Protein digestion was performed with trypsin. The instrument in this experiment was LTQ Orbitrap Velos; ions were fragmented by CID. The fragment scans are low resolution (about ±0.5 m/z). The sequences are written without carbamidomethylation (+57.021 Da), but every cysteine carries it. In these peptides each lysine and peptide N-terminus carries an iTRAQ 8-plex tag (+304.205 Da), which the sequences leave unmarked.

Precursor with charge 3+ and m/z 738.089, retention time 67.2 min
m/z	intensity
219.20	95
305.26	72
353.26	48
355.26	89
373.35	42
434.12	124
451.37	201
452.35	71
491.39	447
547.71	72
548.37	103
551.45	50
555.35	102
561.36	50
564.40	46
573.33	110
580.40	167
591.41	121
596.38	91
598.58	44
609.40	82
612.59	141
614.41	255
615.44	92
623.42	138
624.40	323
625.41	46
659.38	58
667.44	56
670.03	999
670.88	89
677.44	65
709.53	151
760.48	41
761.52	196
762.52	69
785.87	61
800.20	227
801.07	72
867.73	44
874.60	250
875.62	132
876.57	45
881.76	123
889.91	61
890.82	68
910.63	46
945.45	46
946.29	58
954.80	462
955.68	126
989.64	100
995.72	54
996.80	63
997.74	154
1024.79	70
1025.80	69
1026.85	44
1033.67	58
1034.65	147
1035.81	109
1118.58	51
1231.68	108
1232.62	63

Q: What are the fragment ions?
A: 451.37 is y1, 614.41 is y2, 761.52 is y3, 874.60 is y4, 989.64 is y5, 1118.58 is y6, 1231.68 is y7, 491.39 is b3²⁺, 612.59 is b5²⁺, 670.03 is b6²⁺, 800.20 is b8²⁺, 881.76 is b9²⁺, 596.38 is y2-H2O, 434.12 is b2²⁺ or b1, 452.35 is y1 M+1, 615.44 is y2 M+1, 762.52 is y3 M+1, 875.62 is y4 M+1, 1232.62 is y7 M+1

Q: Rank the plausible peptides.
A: EKDLEDLFYK (confidence 0.99)

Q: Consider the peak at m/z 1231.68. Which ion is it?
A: The signal at m/z 1231.68 corresponds to y7, namely the last 7 residues (LEDLFYK), charge 1+.

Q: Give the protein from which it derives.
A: Serine/arginine-rich splicing factor 9 (Srsf9, Q5PPI1, Rattus norvegicus), residues 27 to 36; number of other genes with the same peptide: 1.

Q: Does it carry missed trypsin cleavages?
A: Missed sites: 1, after K2.

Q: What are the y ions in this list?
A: y1, y2, y3, y4, y5, y6 and y7.